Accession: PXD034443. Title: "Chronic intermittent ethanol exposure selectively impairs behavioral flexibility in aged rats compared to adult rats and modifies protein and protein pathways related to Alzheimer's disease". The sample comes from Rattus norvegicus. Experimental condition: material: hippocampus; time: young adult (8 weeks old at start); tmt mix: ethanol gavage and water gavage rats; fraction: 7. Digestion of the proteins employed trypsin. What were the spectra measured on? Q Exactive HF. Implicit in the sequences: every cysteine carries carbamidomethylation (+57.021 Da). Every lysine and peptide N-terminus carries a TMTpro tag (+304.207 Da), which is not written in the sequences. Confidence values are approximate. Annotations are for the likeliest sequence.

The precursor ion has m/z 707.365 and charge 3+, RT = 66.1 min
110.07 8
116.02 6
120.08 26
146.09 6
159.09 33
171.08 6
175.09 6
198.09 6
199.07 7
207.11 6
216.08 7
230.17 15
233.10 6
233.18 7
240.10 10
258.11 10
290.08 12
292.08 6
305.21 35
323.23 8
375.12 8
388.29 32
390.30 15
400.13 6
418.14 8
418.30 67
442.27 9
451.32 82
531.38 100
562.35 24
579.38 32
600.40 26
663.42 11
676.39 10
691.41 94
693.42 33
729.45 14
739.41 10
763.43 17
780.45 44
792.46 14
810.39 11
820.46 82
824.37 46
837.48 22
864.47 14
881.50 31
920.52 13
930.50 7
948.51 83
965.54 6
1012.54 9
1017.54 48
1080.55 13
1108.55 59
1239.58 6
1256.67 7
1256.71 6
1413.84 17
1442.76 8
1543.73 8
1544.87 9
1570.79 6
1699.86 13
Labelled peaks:
451.32 y1 +K
579.38 y2 +Q
693.42 y3 +N
780.45 y4 +S
881.50 y5 +T
1012.54 y6 +M
418.30 b1 +I
531.38 b2 +L
691.41 b3 +C
820.46 b4 +E
948.51 b5 +Q
1108.55 b6 +C
1239.58 b7 +M
562.35 y2-NH3
676.39 y3-NH3
763.43 y4-NH3
864.47 y5-NH3
930.50 b5-H2O
390.30 a1
663.42 a3
792.46 a4
920.52 a5
1080.55 a6
233.10 MT internal
240.10 EQ-H2O internal
258.11 EQ internal
290.08 CE internal
292.08 CM internal
400.13 CEQ-H2O internal
418.14 CEQ internal
305.21 tag ion
Proposed sequence: ILCEQCMTSNQK
Match confidence: very strong
Mods: only the fixed ones
Elemental formula: C75[13C]14H152N20[15N]4O28S3
Monoisotopic mass: 2119.0721 Da
Matched intensity: 68%
Backbone bonds with an ion: 11 of 11
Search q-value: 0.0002
Protein: GATA zinc finger domain containing 2B (Gatad2b, A0A0G2JZR6)
Location: 444-455
Species: Rattus norvegicus
Neutral mass: 2119.073 Da
Order not fixed by the main ion series: none